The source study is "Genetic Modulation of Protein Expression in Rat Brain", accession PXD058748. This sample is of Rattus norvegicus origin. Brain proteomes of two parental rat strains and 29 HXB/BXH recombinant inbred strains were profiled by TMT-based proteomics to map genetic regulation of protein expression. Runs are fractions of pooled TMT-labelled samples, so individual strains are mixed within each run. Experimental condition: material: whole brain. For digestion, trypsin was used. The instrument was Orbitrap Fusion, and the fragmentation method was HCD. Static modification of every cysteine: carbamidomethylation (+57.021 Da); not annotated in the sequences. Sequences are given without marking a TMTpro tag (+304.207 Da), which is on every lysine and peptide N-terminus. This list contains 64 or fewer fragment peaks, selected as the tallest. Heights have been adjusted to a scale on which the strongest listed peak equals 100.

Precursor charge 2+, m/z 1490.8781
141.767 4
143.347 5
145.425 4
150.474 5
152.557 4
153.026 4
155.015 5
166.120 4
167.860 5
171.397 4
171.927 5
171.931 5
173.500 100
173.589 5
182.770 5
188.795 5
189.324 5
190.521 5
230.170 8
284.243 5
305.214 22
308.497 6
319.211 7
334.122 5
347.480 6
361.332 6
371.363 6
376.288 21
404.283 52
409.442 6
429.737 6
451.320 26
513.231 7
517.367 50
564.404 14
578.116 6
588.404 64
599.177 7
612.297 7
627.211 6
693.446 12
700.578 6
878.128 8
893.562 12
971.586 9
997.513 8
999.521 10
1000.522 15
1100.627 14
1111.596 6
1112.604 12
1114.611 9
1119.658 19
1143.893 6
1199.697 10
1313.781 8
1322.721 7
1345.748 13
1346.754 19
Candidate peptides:
  VIAPTNAEVLPILPEPESLELK 0.99
Mods: only the fixed ones
Monoisotopic mass: 2979.7393 Da
Error: +0.8 ppm
Intensity explained: 51%
Backbone bonds with an ion: 12 of 21
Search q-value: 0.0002
From protein: MAP kinase-activating death domain protein (Madd, O08873)
Location: 403-424
Residues the ladder does not order: P4-A7, L10-L13, P14-E15, P16-E17, S18-L19
Annotation: 305.214: cleaved tag, 376.288: a1, 404.283: b1, 451.320: y1, 513.231: internal-PTNAE, 517.367: b2, 564.404: y2, 588.404: b3, 612.297: internal-PTNAEV, 693.446: y3, 893.562: y5, 971.586: b7, 1100.627: b8, 1119.658: y7, 1199.697: b9, 1345.748: y9, 1346.754: y9 13C